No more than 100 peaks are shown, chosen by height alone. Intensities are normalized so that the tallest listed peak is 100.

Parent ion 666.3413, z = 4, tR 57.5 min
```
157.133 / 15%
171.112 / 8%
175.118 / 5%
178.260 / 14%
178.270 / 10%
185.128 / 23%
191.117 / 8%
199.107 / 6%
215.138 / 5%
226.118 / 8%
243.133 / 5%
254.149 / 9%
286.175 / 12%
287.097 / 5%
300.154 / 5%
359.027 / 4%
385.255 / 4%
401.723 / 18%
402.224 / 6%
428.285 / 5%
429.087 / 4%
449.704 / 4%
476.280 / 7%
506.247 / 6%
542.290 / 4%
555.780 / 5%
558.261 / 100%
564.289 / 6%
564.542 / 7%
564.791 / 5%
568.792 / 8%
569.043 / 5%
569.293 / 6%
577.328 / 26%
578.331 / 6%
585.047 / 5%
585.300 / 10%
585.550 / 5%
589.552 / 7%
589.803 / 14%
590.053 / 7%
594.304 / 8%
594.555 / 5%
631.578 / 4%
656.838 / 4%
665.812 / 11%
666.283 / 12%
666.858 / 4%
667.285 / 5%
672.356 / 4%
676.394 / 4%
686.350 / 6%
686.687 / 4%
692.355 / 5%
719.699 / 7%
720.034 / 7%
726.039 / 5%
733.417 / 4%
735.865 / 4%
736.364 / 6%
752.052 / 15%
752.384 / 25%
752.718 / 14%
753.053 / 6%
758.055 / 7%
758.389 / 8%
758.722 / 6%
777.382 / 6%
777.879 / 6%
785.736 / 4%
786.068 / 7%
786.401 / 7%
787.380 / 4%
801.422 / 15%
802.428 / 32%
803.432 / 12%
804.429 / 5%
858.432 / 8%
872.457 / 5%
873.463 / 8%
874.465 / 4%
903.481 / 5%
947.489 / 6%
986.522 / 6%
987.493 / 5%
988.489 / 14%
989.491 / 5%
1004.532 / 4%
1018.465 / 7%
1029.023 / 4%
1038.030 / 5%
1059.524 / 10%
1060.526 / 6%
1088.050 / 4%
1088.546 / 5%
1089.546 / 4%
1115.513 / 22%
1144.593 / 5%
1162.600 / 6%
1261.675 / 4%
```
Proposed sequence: LATPTYGDLNH(cam)LVSATMSGVTTSLR
How sure: 0.20
Alternative assignments: LATPTYGDLNHLVSATM(cam)SGVTTSLR 0.05; (cam)-LATPTYGDLNHLVSATMSGVTTSLR 0.05; another sequence or form 0.70
Same sequence; the site is what is uncertain.
Observed mass: 2661.336 Da
Explained peaks, taking the likeliest candidate: 577.328: y5, 185.128: b2, 401.723: y8-18^2, 157.133: a2, 286.175: b3, 476.280: y4, 686.350: b7-18, 578.331: y5 13C, 402.224: y8-18^2 13C, 300.154: internal TPT, 175.118: y1, 733.417: y7, 676.394: y6

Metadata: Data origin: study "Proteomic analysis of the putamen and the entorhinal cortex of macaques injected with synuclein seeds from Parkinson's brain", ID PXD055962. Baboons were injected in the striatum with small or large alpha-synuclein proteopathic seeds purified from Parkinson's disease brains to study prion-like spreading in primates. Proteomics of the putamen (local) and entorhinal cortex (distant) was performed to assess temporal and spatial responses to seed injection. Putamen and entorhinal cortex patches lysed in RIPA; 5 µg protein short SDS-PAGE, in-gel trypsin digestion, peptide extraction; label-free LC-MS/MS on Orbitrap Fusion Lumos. The sample: organism: Papio (baboon). Digest: trypsin. The spectra come from Orbitrap Fusion Lumos, and fragmentation was by HCD.